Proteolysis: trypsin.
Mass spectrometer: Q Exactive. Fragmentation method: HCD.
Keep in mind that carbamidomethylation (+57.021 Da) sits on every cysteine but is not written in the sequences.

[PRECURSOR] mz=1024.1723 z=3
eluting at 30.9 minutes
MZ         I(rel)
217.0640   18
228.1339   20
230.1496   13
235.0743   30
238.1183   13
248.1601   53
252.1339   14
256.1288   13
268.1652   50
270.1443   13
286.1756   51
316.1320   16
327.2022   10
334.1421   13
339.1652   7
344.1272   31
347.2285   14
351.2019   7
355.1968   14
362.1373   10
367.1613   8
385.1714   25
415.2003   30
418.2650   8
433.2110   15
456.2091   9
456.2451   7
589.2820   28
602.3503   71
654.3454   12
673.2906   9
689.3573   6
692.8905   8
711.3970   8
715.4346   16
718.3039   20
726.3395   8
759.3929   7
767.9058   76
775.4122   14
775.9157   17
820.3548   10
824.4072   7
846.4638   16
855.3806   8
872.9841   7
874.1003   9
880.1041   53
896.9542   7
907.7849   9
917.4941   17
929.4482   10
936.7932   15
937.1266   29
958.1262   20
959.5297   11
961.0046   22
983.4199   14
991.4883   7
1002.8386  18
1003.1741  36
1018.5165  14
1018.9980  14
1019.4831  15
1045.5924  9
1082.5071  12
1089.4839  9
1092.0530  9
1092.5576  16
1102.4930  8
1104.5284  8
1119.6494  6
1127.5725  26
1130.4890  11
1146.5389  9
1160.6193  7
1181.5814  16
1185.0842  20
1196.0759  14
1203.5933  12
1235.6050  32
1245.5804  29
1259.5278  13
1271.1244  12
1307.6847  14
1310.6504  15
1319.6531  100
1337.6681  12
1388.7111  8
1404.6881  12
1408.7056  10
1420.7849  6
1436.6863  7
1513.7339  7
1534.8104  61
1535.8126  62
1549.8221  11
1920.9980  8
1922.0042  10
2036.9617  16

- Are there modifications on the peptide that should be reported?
  Yes, list oxidation on M4.

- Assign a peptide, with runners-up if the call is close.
  VVSM(+15.99)PATDAFDKQDEAYRESVLPSAVTK
Conf.: very high, 99%

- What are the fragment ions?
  {"1319.6531": "y24 2+", "602.3503": "y6", "248.1601": "y2", "286.1756": "b3", "268.1652": "b3-H2O", "1003.1741": "parent-CH4SO 3+ 13C", "1235.6050": "y22 2+", "415.2003": "b4-H2O", "1127.5725": "y20 2+", "385.1714": "internal PATD", "961.0046": "y17 2+", "1185.0842": "y21 2+", "958.1262": "y26 3+", "1002.8386": "parent-CH4SO 3+", "775.9157": "y14 2+ 13C", "715.4346": "y7", "316.1320": "internal M(+15.99)PA", "1092.5576": "y19 2+ 13C", "433.2110": "b4", "1310.6504": "y24-H2O 2+", "775.4122": "y14 2+", "347.2285": "y3", "355.1968": "internal PSAV", "1018.5165": "y18 2+", "252.1339": "internal PAT-H2O", "256.1288": "internal PSA", "238.1183": "internal PSA-H2O", "230.1496": "y2-H2O", "270.1443": "internal PAT", "334.1421": "internal VSM(+15.99)", "1271.1244": "y23 2+", "1404.6881": "y26-CH4SO 2+", "1549.8221": "y14", "1922.0042": "y17 13C", "1092.0530": "y19 2+", "456.2091": "internal PATDA", "418.2650": "y4", "1920.9980": "y17", "896.9542": "y16 2+", "456.2451": "internal PSAVT", "1436.6863": "y26 2+", "824.4072": "y15-NH3 2+", "1420.7849": "y13"}